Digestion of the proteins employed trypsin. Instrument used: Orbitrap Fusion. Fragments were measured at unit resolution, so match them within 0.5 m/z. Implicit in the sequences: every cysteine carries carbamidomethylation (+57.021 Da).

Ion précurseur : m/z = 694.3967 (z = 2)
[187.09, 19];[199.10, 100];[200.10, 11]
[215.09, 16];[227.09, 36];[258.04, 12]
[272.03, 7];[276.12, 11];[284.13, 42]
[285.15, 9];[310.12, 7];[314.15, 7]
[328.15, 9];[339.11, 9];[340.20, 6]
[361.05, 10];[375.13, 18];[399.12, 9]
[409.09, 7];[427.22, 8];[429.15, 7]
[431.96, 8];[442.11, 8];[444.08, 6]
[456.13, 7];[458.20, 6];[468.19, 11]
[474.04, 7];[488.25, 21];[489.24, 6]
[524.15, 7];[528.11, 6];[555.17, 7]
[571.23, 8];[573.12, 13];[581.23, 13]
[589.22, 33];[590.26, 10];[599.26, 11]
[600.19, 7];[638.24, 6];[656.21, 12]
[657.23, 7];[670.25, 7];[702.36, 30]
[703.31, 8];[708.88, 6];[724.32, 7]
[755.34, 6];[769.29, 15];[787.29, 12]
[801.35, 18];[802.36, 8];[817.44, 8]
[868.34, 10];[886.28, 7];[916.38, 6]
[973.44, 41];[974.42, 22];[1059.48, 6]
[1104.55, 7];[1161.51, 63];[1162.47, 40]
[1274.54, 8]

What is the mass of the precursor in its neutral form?
1386.779 Da, found by subtracting 1.00728 from the m/z and multiplying the difference by 2.

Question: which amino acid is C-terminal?
Lysine (K).

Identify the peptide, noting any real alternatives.
* ILGMGDVLTLVEK, probability 0.99

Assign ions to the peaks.
* 199.10 = a2
* 227.09 = b2
* 258.04 = y2-18
* 276.12 = y2
* 284.13 = b3
* 375.13 = y3
* 444.08 = a5
* 488.25 = y4
* 489.24 = y4 isotope
* 571.23 = y5-18
* 581.23 = y11(2+)
* 589.22 = y5
* 590.26 = y5 isotope
* 702.36 = y6
* 703.31 = y6 isotope
* 801.35 = y7
* 802.36 = y7 isotope
* 916.38 = y8
* 973.44 = y9
* 974.42 = y9 isotope
* 1104.55 = y10
* 1161.51 = y11
* 1162.47 = y11 isotope
* 1274.54 = y12

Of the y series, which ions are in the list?
y2, y3, y4, y5, y6, y7, y8, y9, y10, y11 and y12.